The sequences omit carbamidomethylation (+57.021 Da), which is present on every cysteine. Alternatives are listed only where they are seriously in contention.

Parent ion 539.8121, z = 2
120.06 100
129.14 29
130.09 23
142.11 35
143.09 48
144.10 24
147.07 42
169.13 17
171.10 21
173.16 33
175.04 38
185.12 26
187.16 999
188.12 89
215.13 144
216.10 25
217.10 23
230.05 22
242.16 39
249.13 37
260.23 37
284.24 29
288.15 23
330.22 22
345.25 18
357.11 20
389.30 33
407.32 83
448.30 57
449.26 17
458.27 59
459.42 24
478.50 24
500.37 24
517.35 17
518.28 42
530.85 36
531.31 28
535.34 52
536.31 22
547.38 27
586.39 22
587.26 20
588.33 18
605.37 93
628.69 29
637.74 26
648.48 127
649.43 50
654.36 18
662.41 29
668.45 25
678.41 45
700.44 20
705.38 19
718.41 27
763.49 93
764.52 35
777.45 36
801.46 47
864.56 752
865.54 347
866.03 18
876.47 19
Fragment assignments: y1 +K = 147.07; y2 +L = 260.23; y3 +F = 407.32; y4 +Q = 535.34; y5 +I = 648.48; y6 +D = 763.49; y7 +T = 864.56; b2 +TI = 215.13; y1-H2O = 129.14; y3-H2O = 389.30; b6-H2O = 654.36; b7-H2O = 801.46; a2 = 187.16; a3 = 288.15; parent-H2O 2+ = 530.85; F immonium = 120.06; y4 M+1 = 536.31; y5 M+1 = 649.43; y6 M+1 = 764.52; y7 M+1 = 865.54
Suggested sequence: TITDIQFLK (near certain)
Mods: none
Formula: C50H83N11O15
Share of listed intensity explained: 69%
Bond coverage: 7 of 8
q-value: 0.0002
Protein match: Uncharacterized protein (Nmar_1445, A9A3S9)
Position in protein: 160-168
Measured neutral mass: 1077.610 Da

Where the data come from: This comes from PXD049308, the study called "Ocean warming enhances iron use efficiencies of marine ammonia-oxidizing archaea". Sample source (organism): Nitrosopumilus maritimus SCM1. Conditions of this sample: strain: SCM1; material: whole cells; medium: trace metal clean medium with 1 mM ammonia. Protease for the digest: trypsin. Measured on Orbitrap Fusion. Expect fragment mass errors of up to 0.5 m/z.